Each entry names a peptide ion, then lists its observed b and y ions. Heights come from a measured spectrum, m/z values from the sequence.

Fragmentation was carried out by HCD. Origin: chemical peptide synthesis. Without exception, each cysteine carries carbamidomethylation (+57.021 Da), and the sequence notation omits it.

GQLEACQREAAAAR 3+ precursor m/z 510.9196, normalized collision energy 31
175.119(0.036) [y1+]
186.087(0.277) [b2+]
246.156(0.007) [y2+]
299.171(0.033) [b3+]
317.193(0.010) [y3+]
372.709(0.015) [y7++]
388.230(0.020) [y4+]
428.214(0.010) [b4+]
436.738(0.037) [y8++]
459.267(0.024) [y5+]
516.754(0.106) [y9++]
552.272(0.435) [y10++]
588.310(0.016) [y6+]
607.783(0.057) [b11++]
616.794(0.646) [y11++]
673.336(1.000) [y12++]
678.820(0.004) [b13++]
787.340(0.004) [b7+]

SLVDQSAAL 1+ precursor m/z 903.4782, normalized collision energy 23
201.123(0.057) [b2+]
300.192(0.098) [b3+]
361.208(0.022) [y4+]
415.219(0.079) [b4+]
489.267(0.149) [y5+]
543.277(0.337) [b5+]
604.294(0.192) [y6+]
630.309(0.387) [b6+]
701.346(0.636) [b7+]
703.362(0.087) [y7+]
772.384(1.000) [b8+]

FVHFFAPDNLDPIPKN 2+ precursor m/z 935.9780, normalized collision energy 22
133.061(0.008) [y1+]
261.156(0.021) [y2+]
358.208(1.000) [y3+]
384.203(0.436) [b3+]
531.271(0.318) [b4+]
568.345(0.702) [y5+]
678.340(0.313) [b5+]
683.372(0.081) [y6+]
700.835(0.014) [b12++]
749.377(0.594) [b6+]
757.377(0.011) [b13++]
796.456(0.015) [y7+]
805.904(0.026) [b14++]
812.910(0.805) [y14++]
862.444(0.023) [y15++]
869.951(0.078) [b15++]
910.499(0.074) [y8+]
961.457(0.068) [b8+]
1025.526(0.017) [y9+]
1075.500(0.014) [b9+]
1122.579(0.554) [y10+]
1188.584(0.049) [b10+]
1193.616(0.313) [y11+]
1303.611(0.447) [b11+]
1340.684(0.246) [y12+]
1487.753(0.143) [y13+]
1513.747(0.492) [b13+]

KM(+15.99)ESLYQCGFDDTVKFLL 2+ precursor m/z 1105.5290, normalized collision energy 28
245.186(0.032) [y2+]
405.180(0.050) [b3+]
492.212(0.020) [b4+]
520.349(0.306) [y4+]
605.296(0.124) [b5+]
619.418(0.035) [y5+]
720.465(0.079) [y6+]
745.800(0.048) [b12++]
768.360(0.170) [b6+]
796.324(0.131) [b13++]
835.492(0.054) [y7+]
845.858(0.095) [b14++]
896.418(0.114) [b7+]
909.906(0.112) [b15++]
950.519(0.033) [y8+]
983.440(0.825) [b16++]
1039.982(1.000) [b17++]
1041.482(0.049) [y17++]
1056.449(0.063) [b8+]
1154.609(0.058) [y10+]
1260.539(0.048) [b10+]
1314.640(0.044) [y11+]
1375.566(0.025) [b11+]

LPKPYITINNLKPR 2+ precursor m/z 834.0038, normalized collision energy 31
175.119(0.038) [y1+]
211.144(0.128) [b2+]
272.172(0.095) [y2+]
339.239(0.174) [b3+]
400.267(0.030) [y3+]
627.394(0.038) [y5+]
664.888(0.182) [y11++]
728.935(0.174) [y12++]
741.437(0.047) [y6+]
777.462(0.105) [y13++]
854.521(0.065) [y7+]
955.568(0.207) [y8+]
1068.652(0.096) [y9+]
1231.716(0.082) [y10+]
1328.769(1.000) [y11+]
1456.863(0.113) [y12+]

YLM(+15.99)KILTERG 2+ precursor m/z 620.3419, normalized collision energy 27
232.140(0.082) [y2+]
277.155(0.263) [b2+]
361.183(0.078) [y3+]
408.751(0.053) [y7++]
424.190(0.347) [b3+]
462.231(0.292) [y4+]
482.268(1.000) [y8++]
538.810(0.394) [y9++]
552.285(0.140) [b4+]
575.315(0.898) [y5+]
582.826(0.112) [b9++]
665.369(0.259) [b5+]
688.399(0.762) [y6+]
778.453(0.084) [b6+]
816.494(0.546) [y7+]
963.529(0.295) [y8+]